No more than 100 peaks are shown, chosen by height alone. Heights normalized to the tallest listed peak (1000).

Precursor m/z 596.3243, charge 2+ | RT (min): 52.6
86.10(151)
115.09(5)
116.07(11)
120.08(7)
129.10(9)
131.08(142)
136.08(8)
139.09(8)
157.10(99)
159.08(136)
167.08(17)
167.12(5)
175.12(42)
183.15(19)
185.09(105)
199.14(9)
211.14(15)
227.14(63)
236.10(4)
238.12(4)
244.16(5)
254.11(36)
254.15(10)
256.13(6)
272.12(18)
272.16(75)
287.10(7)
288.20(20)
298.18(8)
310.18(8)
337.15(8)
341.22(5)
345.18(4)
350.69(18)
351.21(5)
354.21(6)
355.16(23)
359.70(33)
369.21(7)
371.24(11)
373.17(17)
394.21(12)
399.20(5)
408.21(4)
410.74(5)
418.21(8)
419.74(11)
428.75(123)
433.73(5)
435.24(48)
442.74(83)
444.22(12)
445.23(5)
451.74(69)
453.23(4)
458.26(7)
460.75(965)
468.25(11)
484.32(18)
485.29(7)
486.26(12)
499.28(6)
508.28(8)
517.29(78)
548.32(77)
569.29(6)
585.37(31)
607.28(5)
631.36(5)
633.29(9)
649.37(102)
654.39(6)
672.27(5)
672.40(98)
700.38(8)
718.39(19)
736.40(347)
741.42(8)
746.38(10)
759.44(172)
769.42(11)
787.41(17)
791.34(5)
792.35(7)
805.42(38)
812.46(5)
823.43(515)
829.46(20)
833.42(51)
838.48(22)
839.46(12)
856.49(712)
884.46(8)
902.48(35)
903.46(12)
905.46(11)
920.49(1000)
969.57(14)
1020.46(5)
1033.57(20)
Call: SALPSSTIM(ox)IR
Match confidence: almost certain, 99%
Molecular formula: C50H90N14O17S
Calculated monoisotopic mass: 1190.6329 Da
Intensity explained: 90%
Assignments: 86.10 imm(L/I); 131.08 a2; 157.10 int(PS-CO); 159.08 b2; 167.08 int(PS-H2O); 175.12 y1; 183.15 int(LP-CO); 185.09 int(PS); 211.14 int(LP); 244.16 a3; 254.11 int(PSS-H2O); 254.15 b3-H2O; 272.12 int(PSS); 272.16 b3; 288.20 y2; 298.18 int(LPS); 341.22 a4; 351.21 b4-H2O; 359.70 y6-H2O++; 369.21 b4; 371.24 y3-CH4SO; 373.17 int(PSST); 418.21 y3-NH3; 428.75 y8-CH4SO++; 435.24 y3; 451.74 y8-H2O++; 460.75 y8++; 484.32 y4-CH4SO; 485.29 y9-CH4SO++; 486.26 int(PSSTI); 508.28 y9-H2O++; 517.29 y9++; 548.32 y4; 585.37 y5-CH4SO; 631.36 y5-H2O; 633.29 int(PSSTIM(ox)); 649.37 y5; 672.40 y6-CH4SO; 718.39 y6-H2O; 736.40 y6; 759.44 y7-CH4SO; 805.42 y7-H2O; 823.43 y7; 856.49 y8-CH4SO; 902.48 y8-H2O; 903.46 y8-NH3; 920.49 y8; 969.57 y9-CH4SO; 1033.57 y9

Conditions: Organism of origin: Lathyrus oleraceus. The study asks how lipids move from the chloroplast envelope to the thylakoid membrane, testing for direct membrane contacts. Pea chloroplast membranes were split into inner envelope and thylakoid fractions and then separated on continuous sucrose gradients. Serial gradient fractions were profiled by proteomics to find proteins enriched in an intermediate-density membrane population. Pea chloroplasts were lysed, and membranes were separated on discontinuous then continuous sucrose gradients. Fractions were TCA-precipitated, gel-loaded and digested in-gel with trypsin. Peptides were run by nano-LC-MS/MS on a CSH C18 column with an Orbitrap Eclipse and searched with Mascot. The sample: material: chloroplast membrane fraction; extract: sucrose gradient membrane fraction, in-gel tryptic digest. The digestion used trypsin. Measured on Orbitrap Eclipse.